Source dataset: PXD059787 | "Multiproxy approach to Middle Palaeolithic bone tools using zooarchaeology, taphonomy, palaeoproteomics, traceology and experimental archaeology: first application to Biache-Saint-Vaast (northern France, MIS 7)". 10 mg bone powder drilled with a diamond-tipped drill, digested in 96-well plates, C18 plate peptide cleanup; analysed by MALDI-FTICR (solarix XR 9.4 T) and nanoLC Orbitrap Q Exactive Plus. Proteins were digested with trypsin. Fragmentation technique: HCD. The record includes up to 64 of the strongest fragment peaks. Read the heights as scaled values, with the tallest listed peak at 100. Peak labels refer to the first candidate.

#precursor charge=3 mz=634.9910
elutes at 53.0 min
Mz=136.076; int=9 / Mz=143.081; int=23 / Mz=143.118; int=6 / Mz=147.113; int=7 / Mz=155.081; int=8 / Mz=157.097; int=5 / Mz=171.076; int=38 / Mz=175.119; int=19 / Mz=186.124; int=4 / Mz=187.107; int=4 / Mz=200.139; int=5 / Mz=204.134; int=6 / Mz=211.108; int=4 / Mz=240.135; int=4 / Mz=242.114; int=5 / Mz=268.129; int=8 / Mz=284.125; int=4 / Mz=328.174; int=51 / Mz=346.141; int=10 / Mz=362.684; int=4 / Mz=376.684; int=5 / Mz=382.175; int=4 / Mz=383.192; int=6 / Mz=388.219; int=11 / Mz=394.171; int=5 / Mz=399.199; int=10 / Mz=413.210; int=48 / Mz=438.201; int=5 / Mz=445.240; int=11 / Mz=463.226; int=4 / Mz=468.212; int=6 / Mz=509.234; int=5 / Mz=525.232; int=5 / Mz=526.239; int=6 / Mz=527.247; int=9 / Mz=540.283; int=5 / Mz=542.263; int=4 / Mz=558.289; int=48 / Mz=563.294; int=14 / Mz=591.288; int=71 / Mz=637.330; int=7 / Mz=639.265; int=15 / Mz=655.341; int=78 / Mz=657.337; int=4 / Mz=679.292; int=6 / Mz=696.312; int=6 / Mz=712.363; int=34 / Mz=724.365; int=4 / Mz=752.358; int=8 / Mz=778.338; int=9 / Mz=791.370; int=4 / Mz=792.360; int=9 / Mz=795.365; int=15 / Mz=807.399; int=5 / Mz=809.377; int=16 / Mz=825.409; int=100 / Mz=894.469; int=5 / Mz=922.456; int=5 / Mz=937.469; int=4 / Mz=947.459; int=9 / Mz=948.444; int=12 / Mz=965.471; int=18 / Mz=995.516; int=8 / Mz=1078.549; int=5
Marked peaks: 147.11 is y1, 204.13 is y2, 388.22 is y4, 445.24 is y5, 558.29 is y6, 655.34 is y7, 328.17 is y7 2+, 712.36 is y8, 825.41 is y9, 413.21 is y9 2+, 995.52 is y11, 157.10 is b2, 383.19 is b4, 795.37 is b9, 965.47 is b11, 1078.55 is b12, 186.12 is y2-H2O, 187.11 is y2-NH3, 778.34 is b9-NH3, 947.46 is b11-H2O, 948.44 is b11-NH3, 937.47 is a11, 143.08 is internal GP(ox)-CO, 155.08 is internal GP, 171.08 is internal GP(ox), 211.11 is internal PP(ox), 242.11 is internal GPS, 268.13 is internal P(ox)GP, 284.13 is internal GP(ox)P(ox), 438.20 is internal P(ox)GPP(ox)G, 468.21 is internal P(ox)P(ox)GPS, 509.23 is internal PP(ox)GP(ox)AG, 525.23 is internal P(ox)P(ox)GPSG
Best candidate: VGP(ox)P(ox)GPSGNIGLP(ox)GPP(ox)GP(ox)AGK
Estimated probability: 0.45
Next best: VGPP(ox)GP(ox)SGNIGLP(ox)GPP(ox)GP(ox)AGK (0.25)
Positional isomers that this scan does not fully resolve.
Measured neutral mass: 1901.951 Da